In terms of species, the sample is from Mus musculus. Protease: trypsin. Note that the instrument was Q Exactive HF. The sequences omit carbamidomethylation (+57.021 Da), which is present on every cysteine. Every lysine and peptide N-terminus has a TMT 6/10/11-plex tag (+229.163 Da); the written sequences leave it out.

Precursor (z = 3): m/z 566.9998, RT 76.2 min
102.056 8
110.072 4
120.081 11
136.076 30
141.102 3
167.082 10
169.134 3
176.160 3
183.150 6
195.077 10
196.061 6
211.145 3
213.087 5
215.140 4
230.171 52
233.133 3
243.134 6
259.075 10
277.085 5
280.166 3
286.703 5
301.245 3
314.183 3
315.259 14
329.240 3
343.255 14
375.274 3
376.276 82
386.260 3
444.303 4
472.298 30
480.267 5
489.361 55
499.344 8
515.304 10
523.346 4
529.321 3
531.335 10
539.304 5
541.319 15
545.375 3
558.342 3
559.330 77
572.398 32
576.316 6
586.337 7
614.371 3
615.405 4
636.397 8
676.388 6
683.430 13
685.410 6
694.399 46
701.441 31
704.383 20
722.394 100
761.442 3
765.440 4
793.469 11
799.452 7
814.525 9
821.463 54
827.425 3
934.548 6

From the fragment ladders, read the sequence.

A precursor at m/z 566.9998 with charge 3+ means a neutral mass of 1697.978 Da.

Reading from the C-terminal end, the y series starts at water plus a proton (19.018):
y1 376.276: +357.258 = K(+229.16)
y2 489.361: +113.085 = L/I
y3 636.397: +147.036 = M(+15.99)
y4 765.440: +129.043 = E
Step from the last y ion to MH+: 933.54 = a gap, not read here

Beginning at a proton (1.007), read the b ions from the N-terminus:
b1 343.255: +342.248 = L/I with the terminal +229.16
b2 472.298: +129.043 = E
b3 559.330: +87.032 = S
b4 722.394: +163.064 = Y
b5 821.463: +99.069 = V
b6 934.548: +113.085 = L/I

Record: peptide IESYVIEM[+15.9949]LK, matched; mass 1697.968 Da, calculated. Note that the steps do not separate L from I.

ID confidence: 99%
Fragment annotation: b4+ 722.394 | y1+ 376.276 | b3+ 559.330 | y2+ 489.361 | b5+ 821.463 | intact tag 230.171 | a4+ 694.399 | y3-CH4SO+ 572.398 | y4-CH4SO+ 701.441 | immonium Y 136.076 | b2+ 472.298 | b4-H2O+ 704.383 | b3-H2O+ 541.319 | b1+ 343.255 | a1+ 315.259 | a5+ 793.469 | int(EM[+15.9949]-H2O) 259.075 | a3+ 531.335 | y5-CH4SO+ 814.525 | immonium E 102.056 | y3+ 636.397 | int(IE) 243.134 | b6+ 934.548 | int(EM[+15.9949]) 277.085 | y4+ 765.440 | a2+ 444.303 | int(IE-CO) 215.140
Probably co-isolated: DLGVFIPAPMAQGR, 3+, precursor 567.65. Ions: b3+ 515.304 | b4+ 614.371 | b5+ 761.442 | y8+ 827.425